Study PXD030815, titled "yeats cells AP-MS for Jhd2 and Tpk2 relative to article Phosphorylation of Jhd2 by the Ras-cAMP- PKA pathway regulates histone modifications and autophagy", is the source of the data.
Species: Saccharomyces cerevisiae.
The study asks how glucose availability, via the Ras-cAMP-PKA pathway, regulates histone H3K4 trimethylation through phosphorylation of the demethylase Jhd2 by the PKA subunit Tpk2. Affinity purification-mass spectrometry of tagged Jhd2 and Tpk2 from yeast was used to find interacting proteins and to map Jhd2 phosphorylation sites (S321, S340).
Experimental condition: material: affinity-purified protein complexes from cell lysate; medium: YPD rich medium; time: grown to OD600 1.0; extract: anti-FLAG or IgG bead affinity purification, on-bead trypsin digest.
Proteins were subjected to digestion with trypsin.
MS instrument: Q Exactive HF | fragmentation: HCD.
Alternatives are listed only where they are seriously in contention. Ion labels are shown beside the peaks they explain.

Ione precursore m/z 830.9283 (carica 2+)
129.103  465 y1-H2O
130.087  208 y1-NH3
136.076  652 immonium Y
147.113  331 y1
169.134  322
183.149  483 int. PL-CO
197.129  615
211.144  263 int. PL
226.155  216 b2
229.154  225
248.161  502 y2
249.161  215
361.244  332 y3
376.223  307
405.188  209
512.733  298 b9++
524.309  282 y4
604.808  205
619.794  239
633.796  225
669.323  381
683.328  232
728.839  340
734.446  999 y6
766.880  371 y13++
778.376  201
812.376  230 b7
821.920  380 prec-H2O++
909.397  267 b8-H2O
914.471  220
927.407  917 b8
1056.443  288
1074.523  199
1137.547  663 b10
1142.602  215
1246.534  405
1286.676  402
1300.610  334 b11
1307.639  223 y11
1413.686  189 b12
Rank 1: KPQDLDDDPLYLTK - confident
Elemental formula: C74H117N17O26; Calculated mass: 1659.8356 Da; Precursor error: +3.9 ppm; Backbone bonds with an ion: 10 of 13; Peptide ends: one end was not made by the enzyme; Order taken from the database: D4-D7